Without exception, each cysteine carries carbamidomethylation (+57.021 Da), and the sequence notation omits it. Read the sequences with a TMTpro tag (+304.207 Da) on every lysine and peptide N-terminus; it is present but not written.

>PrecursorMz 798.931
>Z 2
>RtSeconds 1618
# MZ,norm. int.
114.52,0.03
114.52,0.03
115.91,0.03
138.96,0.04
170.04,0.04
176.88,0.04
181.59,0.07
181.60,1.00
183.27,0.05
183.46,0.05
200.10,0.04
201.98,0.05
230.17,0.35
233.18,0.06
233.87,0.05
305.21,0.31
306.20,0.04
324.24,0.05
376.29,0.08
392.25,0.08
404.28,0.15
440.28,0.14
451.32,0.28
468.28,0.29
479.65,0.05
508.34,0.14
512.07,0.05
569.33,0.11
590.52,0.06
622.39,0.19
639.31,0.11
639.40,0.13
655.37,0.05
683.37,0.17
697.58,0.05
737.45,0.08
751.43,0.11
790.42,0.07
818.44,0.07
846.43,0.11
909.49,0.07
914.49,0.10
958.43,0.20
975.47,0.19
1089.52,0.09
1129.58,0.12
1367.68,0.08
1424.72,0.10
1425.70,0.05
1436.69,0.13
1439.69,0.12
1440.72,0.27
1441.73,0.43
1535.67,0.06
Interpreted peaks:
- 451.32: y1 +K
- 508.34: y2 +G
- 622.39: y3 +N
- 751.43: y4 +E
- 914.49: y5 +Y
- 1129.58: y7 +TN
- 468.28: b1 +Y
- 569.33: b2 +T
- 683.37: b3 +N
- 846.43: b4 +Y
- 975.47: b5 +E
- 1089.52: b6 +N
- 440.28: a1
- 655.37: a3
- 818.44: a4
- 790.42: precursor-NH3^2
- 305.21: cleaved tag
ID: YTNYENGK, confident, 99%
Elemental formula: C59[13C]14H111N13[15N]4O22; Order not fixed by the main ion series: none

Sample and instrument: This sample is of Mus musculus origin. Conditions of this sample: material: liver; mixed channels: liver from 8 mouse strains (129S1/SvImJ, A/J, C57BL/6J, CAST/EiJ, NOD/ShiLtJ, NZO/HlLtJ, PWK/PhJ, WSB/EiJ). Cleaved with trypsin. Instrument = Orbitrap Eclipse; fragmentation = HCD.